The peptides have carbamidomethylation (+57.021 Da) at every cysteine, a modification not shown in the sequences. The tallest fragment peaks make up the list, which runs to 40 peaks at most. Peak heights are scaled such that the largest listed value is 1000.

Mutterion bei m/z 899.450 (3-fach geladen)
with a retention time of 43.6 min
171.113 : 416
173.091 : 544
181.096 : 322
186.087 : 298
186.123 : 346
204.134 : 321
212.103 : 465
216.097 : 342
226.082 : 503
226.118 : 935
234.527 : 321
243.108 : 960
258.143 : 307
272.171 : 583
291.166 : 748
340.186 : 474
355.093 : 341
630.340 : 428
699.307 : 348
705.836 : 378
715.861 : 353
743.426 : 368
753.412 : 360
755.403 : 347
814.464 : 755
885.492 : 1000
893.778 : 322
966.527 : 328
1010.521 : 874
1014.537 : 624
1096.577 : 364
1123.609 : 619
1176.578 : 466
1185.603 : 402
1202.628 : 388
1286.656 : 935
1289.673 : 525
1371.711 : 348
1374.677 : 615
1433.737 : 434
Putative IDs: {"VADKPIEIM(+15.99)YFSTGNEAALMVQPR": 0.90}
PTMs: oxidation on M9 | Elemental formula: C119H190N30O37S2 | Backbone bonds with an ion: 11 of 23 | Order not fixed by the main ion series: V1-A2, D3-E7, I8-Y10, F11-S12, G14-N15, M20-Q22, P23-R24
Peak labels: 171.113 = b_2, 258.143 = a_3, 272.171 = y_2, 340.186 = int PIE, 630.340 = y_5, 743.426 = y_6, 753.412 = b_7, 814.464 = y_7, 885.492 = y_8, 893.778 = p-NH3+++, 1014.537 = y_9, 1176.578 = b_10, 1185.603 = y_11, 1286.656 = y_12

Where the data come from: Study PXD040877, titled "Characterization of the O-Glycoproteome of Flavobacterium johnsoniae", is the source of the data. The sample comes from Flavobacterium johnsoniae UW101. The sample: strain: UW101; extract: SDS-PAGE gel bands, trypsin digest. Proteolysis: trypsin. Note that the instrument was Orbitrap Fusion Lumos.